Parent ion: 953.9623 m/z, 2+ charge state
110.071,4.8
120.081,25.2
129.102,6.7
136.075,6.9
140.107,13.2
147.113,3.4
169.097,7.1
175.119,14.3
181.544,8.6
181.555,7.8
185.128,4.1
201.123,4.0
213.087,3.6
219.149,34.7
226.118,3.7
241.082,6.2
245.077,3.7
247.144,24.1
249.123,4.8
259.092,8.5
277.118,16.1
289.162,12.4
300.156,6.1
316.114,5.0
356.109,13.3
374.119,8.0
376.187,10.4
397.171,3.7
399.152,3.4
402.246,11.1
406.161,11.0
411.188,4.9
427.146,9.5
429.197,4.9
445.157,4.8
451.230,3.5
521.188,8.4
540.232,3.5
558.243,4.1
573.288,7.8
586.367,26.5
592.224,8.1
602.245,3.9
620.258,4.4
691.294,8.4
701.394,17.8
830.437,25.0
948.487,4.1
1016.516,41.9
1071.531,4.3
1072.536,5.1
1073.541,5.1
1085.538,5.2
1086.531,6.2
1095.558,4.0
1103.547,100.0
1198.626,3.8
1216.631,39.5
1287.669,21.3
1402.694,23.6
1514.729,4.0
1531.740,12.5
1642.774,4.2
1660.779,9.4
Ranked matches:
#1 VFEEDALSWEDK(+56.03)LNR 0.90
Chemical formula: C85H127N21O29
Theoretical neutral mass: 1905.9109 Da
Precursor mass error: -0.4 ppm
Matched intensity: 81%
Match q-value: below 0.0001
Organism: Homo sapiens
Stretches of unproven order: V1-F2
Assignments: 120.08 -> Imm-F, 175.12 -> y1, 185.13 -> int(AL), 201.12 -> int(LS), 219.15 -> a2, 241.08 -> int(EE-H2O), 245.08 -> int(ED), 247.14 -> b2, 249.12 -> int(FE-CO), 259.09 -> int(EE), 277.12 -> int(FE), 289.16 -> y2, 300.16 -> int(DK(+56.03)), 316.11 -> int(EDA), 356.11 -> int(EED-H2O), 374.12 -> int(EED), 376.19 -> b3, 402.25 -> y3, 406.16 -> int(FEE), 411.19 -> int(EDK(+56.03)-H2O), 429.20 -> int(EDK(+56.03)), 445.16 -> int(EEDA), 521.19 -> int(FEED), 586.37 -> y4, 602.25 -> b5-H2O, 620.26 -> b5, 691.29 -> b6, 701.39 -> y5, 830.44 -> y6, 1016.52 -> y7, 1085.54 -> y8-H2O, 1086.53 -> y8-NH3, 1103.55 -> y8, 1198.63 -> y9-H2O, 1216.63 -> y9, 1287.67 -> y10, 1402.69 -> y11, 1531.74 -> y12, 1642.77 -> y13-H2O, 1660.78 -> y13

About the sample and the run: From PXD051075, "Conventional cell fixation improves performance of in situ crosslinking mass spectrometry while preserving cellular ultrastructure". Organisms in this study: Escherichia coli and Homo sapiens. Sample details: strain: A549; material: cells; treatment: 4% formaldehyde fixation; dose: 1 mM labeling reagent; time: 30 min labeling; medium: Ham's F-12K with 10% FBS. The digest was prepared with trypsin. Acquired on Orbitrap Eclipse with HCD.